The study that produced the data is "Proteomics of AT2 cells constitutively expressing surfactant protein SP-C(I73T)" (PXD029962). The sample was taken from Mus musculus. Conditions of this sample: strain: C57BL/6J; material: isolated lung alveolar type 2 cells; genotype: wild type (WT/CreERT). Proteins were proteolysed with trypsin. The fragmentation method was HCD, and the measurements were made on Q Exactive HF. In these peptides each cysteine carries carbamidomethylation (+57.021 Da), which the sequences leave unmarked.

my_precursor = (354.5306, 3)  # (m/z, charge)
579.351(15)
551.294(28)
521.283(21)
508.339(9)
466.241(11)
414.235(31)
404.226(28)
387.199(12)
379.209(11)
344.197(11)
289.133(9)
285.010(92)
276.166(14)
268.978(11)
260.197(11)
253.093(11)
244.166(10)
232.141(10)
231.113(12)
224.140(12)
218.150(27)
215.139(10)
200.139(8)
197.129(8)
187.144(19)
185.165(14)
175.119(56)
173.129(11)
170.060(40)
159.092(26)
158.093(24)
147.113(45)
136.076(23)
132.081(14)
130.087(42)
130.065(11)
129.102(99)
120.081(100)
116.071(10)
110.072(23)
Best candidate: KN(deam)GIPFQTR (confidence 98%)
Molecular formula: C47H76N14O14
Mass error: +3.2 ppm
Bond coverage: 5 of 8
Protein: Glutathione S-transferase theta-2 (Gstt2, Q61133)
Position in protein: 23-31
Protein's organism: Mus musculus
Identified fragments:
579.351(15) "?"
551.294(28) "y4"
521.283(21) "?"
508.339(9) "?"
466.241(11) "?"
414.235(31) "b4"
404.226(28) "y3"
387.199(12) "y3-NH3"
379.209(11) "?"
344.197(11) "?"
289.133(9) "?"
285.010(92) "?"
276.166(14) "y2"
268.978(11) "?"
260.197(11) "?"
253.093(11) "?"
244.166(10) "?"
232.141(10) "?"
231.113(12) "?"
224.140(12) "?"
218.150(27) "?"
215.139(10) "?"
200.139(8) "?"
197.129(8) "?"
187.144(19) "?"
185.165(14) "?"
175.119(56) "y1"
173.129(11) "?"
170.060(40) "?"
159.092(26) "?"
158.093(24) "y1-NH3"
147.113(45) "?"
136.076(23) "?"
132.081(14) "?"
130.087(42) "?"
130.065(11) "?"
129.102(99) "?"
120.081(100) "immonium F"
116.071(10) "?"
110.072(23) "?"